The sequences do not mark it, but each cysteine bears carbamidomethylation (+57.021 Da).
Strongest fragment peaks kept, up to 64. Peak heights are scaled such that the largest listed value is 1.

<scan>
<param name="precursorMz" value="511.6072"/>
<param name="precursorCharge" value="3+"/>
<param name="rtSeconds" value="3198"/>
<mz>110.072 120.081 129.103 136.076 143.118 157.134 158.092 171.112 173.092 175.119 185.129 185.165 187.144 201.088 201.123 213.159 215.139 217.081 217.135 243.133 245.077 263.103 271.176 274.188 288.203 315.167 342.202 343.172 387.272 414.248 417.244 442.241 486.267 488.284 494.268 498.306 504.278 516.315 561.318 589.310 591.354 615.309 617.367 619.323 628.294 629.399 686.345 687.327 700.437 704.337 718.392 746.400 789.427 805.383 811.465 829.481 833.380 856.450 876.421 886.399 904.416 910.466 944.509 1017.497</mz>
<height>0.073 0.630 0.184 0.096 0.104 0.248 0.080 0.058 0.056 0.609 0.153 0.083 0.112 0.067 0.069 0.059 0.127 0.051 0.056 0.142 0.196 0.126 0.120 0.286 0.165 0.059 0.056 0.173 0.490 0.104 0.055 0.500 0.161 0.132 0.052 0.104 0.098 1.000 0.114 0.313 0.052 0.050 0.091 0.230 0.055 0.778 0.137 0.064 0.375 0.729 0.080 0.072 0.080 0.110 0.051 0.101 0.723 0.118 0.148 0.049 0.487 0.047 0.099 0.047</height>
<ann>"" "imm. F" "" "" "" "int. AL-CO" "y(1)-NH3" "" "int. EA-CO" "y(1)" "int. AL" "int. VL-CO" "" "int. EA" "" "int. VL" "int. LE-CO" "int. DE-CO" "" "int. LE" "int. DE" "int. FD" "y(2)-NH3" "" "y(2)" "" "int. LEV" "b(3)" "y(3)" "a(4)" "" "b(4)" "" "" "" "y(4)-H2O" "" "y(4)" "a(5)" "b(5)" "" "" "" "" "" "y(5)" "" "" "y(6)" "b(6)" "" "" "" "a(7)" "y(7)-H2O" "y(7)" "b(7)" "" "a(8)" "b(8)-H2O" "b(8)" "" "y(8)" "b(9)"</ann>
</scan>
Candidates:
  RGEVFDEALEVLR	0.99
Monoisotopic mass: 1531.7995 Da | Cleavages seen: 10 of 12 | From protein: Luciferase-like domain-containing protein (FRAAL0761, Q0RSM8) | Protein positions: 140-152 | Taxon: Frankia alni | Measured neutral mass: 1531.800 Da | Order not fixed by the main ion series: R1-E3

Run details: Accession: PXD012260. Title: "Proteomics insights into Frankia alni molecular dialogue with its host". The sample was sourced from Frankia alni ACN14a. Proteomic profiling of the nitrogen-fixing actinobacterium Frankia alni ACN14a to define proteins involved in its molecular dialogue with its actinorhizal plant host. Sample details: strain: ACN14a. Enzymatic digestion was performed using trypsin. The spectra were recorded on Q Exactive.